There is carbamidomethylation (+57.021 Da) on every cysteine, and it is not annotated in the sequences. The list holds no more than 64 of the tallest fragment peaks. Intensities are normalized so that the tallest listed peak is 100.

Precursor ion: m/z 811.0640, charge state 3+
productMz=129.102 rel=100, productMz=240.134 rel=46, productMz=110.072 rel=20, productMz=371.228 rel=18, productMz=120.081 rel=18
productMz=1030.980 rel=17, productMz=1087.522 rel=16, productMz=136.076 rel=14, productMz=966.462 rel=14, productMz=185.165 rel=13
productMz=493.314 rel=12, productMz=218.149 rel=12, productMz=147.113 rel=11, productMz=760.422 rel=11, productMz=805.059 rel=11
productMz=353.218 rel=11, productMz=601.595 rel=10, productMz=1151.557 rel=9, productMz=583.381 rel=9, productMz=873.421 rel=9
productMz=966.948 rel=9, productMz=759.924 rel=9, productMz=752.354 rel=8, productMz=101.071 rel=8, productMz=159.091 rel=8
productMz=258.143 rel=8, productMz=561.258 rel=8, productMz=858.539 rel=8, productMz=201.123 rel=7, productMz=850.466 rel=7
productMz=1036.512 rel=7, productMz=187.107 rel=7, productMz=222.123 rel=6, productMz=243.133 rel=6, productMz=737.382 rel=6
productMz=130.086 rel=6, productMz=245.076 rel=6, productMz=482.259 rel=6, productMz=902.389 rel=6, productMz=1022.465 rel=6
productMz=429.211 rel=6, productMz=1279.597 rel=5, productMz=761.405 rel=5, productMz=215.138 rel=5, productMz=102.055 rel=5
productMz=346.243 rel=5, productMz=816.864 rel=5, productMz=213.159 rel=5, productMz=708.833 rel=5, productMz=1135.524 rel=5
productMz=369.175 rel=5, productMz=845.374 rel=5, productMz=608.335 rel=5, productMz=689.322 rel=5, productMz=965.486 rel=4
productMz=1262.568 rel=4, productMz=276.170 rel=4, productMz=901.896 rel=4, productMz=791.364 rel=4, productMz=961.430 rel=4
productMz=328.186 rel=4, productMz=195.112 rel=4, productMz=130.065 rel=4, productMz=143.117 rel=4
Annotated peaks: 147.113 -> y1 | 218.149 -> y2 | 346.243 -> y3 | 493.314 -> y4 | 608.335 -> y5 | 737.382 -> y6 | 850.466 -> y7 | 965.486 -> y8 | 1036.512 -> y9 | 1151.557 -> y10 | 1279.597 -> y11 | 708.833 -> y12 2+ | 752.354 -> y13 2+ | 816.864 -> y14 2+ | 873.421 -> y15 2+ | 966.462 -> y16 2+ | 1030.980 -> y17 2+ | 1087.522 -> y18 2+ | 258.143 -> b2 | 371.228 -> b3 | 791.364 -> b13 2+ | 129.102 -> y1-H2O | 130.086 -> y1-NH3 | 201.123 -> y2-NH3 | 1262.568 -> y11-NH3 | 1022.465 -> y17-NH3 2+ | 240.134 -> b2-H2O | 353.218 -> b3-H2O | 482.259 -> b4-H2O | 1135.524 -> b9-NH3 | 689.322 -> b11-H2O 2+ | 961.430 -> b16-NH3 2+ | 102.055 -> a1 | 805.059 -> precursor-H2O 3+ | 215.138 -> internal IE-CO | 243.133 -> internal IE | 245.076 -> internal ED | 276.170 -> internal FK | 429.211 -> internal IEW | 101.071 -> immonium Q | 110.072 -> immonium H | 120.081 -> immonium F | 159.091 -> immonium W
Peptide candidates:
1. EKIEWLESHQDADIEDFKAK	near certain, 99%
Modifications: none
Calculated monoisotopic mass: 2430.1703 Da
Bond coverage: 18 of 19
From protein: Endoplasmic reticulum chaperone BiP (HSPA5, P11021)
Precursor neutral mass: 2430.170 Da

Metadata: The sample originates from Homo sapiens. Recorded for this sample: material: ejaculated spermatozoa. Fragment ions were generated by HCD.